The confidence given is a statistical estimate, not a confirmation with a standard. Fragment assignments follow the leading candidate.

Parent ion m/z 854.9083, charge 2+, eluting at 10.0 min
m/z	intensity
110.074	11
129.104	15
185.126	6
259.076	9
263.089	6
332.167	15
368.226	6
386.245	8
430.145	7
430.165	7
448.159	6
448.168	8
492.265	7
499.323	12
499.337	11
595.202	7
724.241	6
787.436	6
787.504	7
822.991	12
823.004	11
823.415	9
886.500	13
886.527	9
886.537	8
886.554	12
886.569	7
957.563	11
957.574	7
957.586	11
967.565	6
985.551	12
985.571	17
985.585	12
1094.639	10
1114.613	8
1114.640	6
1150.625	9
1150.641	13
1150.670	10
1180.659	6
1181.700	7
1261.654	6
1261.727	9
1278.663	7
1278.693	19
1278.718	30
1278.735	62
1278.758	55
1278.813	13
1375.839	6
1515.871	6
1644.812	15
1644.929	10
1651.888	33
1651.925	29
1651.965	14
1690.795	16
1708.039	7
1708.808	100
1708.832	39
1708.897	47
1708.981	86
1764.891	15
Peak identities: y_2 (263.089), y_4 (448.168), y_5 (595.202), y_6 (724.241), b_3 (386.245), b_4 (499.323), b_8 (787.436), b_9 (886.500), b_10 (985.571), b_11 (1114.613), b_12 (1261.654), y_4-H2O (430.165), b_3-H2O (368.226), b_10-H2O (967.565), a_10 (957.574), precursor (1708.808)
Best candidate: [+42.0106]-SKKISGGSVVEM[+15.9949]QGDE
Posterior probability: 0.70
Other candidates: SKK[+42.0106]ISGGSVVEM[+15.9949]QGDE 0.15; other 0.15
Positional isomers that this scan does not fully resolve.
Organism: Homo sapiens

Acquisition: The sample is from Homo sapiens. Sample details: run type: fraction series; strain: IHW09090; material: HLA-homozygous B lymphoblastoid cells; medium: RPMI with 15% fetal bovine serum and sodium pyruvate; extract: HLA-DQ-bound peptides (SPVL3 antibody affinity eluate); fraction: RP-HPLC fraction 18. The spectra come from peptides that were not subjected to protease digestion. Acquisition was done on TripleTOF 5600.